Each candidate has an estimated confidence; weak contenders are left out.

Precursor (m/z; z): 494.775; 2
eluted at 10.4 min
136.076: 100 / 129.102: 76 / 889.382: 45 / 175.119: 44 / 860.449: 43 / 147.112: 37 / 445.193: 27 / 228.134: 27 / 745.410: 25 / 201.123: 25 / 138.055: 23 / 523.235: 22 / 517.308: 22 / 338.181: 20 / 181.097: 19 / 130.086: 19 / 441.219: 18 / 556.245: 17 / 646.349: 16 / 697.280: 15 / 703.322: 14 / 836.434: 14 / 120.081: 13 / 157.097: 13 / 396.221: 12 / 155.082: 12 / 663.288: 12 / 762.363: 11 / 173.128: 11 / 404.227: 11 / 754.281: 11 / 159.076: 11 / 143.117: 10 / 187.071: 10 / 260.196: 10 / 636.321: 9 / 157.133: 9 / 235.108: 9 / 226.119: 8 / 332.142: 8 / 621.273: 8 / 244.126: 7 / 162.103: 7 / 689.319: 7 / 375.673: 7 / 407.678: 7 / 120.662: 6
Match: KDVEIASAR (99%)
Cleavages seen: 6 of 8 | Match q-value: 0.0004 | Order taken from the database: A6-A8
Ions assigned:
175.119	y1
404.227	y4
517.308	y5
646.349	y6
745.410	y7
860.449	y8
244.126	b2
226.119	b2-18

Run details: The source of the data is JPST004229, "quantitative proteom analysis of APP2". Organism(s): Arabidopsis thaliana. The study examines how Rubisco large subunit (RbcL) in Arabidopsis is processed at its N-terminus by chloroplast aminopeptidases (MetAP1C, AMPP2) and the acetyltransferase GNAT7. It asks how disrupting this pathway affects Rubisco assembly, stimulation and stability. This dataset is a quantitative proteome analysis related to AMPP2. Enzymatic digestion was performed using trypsin. Measured on Orbitrap Exploris 480 (HCD).